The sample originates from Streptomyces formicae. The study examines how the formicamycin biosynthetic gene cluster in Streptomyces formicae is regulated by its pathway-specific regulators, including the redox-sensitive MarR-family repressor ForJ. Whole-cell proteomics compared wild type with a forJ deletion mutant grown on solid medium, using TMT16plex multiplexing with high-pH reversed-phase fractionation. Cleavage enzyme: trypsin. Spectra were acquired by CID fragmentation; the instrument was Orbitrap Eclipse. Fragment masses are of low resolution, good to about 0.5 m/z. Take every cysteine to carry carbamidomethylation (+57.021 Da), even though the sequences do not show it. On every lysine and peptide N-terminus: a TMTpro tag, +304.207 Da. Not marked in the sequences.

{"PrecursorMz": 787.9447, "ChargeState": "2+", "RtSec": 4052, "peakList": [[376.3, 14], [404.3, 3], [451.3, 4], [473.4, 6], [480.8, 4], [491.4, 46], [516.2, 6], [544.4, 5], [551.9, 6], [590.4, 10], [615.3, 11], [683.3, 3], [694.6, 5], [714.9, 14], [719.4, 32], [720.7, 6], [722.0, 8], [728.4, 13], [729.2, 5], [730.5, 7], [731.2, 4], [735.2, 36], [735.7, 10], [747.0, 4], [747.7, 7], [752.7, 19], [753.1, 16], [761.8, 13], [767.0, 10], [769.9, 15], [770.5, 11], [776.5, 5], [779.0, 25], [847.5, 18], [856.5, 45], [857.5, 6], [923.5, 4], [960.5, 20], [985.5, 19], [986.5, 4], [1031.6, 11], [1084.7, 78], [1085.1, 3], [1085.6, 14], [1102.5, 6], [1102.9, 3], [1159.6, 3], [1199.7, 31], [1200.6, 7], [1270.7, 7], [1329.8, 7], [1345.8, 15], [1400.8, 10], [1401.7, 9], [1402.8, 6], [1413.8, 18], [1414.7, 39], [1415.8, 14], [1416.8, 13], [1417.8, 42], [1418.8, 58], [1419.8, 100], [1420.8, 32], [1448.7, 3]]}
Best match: ADVEGAIAAGGLAR
Confidence: 99%
Other candidates: none
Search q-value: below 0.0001
Taxon: Streptomyces formicae
Stretches of unproven order: G11-L12
Explained peaks:
y6 544.4
y7 615.3
y8 728.4
y10 856.5
y11 985.5
y12 1084.7
y13 1199.7
b1 376.3
b2 491.4
b3 590.4
b4 719.4
b5 776.5
b6 847.5
b7 960.5
b8 1031.6
b9 1102.5
b10 1159.6
b12 1329.8
b13 1400.8
prec-H2O²⁺ 779.0
y10 M+1 857.5
y11 M+1 986.5
y13 M+1 1200.6
b13 M+1 1401.7